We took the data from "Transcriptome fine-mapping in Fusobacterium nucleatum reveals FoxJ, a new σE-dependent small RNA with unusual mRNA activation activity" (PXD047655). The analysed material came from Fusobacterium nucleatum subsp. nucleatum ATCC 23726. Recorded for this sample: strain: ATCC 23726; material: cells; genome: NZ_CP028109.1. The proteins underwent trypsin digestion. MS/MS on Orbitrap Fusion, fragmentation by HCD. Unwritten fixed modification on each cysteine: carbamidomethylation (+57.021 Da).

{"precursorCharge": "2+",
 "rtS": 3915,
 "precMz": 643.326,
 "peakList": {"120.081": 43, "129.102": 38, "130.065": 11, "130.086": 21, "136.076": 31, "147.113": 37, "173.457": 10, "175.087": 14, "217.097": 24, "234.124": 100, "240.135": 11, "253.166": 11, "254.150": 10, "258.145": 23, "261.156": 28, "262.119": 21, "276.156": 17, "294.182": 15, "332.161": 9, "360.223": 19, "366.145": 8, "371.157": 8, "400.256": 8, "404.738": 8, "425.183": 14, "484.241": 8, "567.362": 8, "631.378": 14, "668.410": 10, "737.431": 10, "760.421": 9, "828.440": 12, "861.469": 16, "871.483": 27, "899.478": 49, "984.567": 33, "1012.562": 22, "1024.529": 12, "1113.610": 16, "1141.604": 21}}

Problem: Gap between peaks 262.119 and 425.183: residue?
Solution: Difference 163.064, in line with tyrosine (Y) (residue mass 163.063).

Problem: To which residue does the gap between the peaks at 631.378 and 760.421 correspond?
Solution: Gap 129.043: glutamate (E), residue mass 129.043.

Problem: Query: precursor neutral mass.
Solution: Neutral mass: 1284.637 Da; formula: (m/z − 1.00728) × 2.

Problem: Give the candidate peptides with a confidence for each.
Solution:
  NFYTEGTIVNK (0.99)

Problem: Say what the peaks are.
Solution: 234.124 a2, 120.081 Imm-F, 129.102 y1-18, 147.113 y1, 136.076 Imm-Y, 261.156 y2, 130.086 y1-17, 262.119 b2, 360.223 y3, 861.469 y8, 631.378 y6, 425.183 b3, 1024.529 y9, 760.421 y7